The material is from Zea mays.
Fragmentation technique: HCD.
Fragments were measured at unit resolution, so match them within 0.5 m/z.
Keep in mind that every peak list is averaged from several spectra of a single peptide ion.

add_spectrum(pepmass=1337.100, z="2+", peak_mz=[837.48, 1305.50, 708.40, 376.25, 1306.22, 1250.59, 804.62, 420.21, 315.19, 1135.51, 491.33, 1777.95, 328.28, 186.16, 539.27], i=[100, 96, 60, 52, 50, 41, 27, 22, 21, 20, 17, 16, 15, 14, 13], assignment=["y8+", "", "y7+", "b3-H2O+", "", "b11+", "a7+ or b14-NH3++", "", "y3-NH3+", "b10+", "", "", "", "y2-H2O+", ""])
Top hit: HQQAFGYSSEDVQM(+15.99)VIESMASQGK
Confidence: low, 60%
Alternative assignments: anything else, low, 40%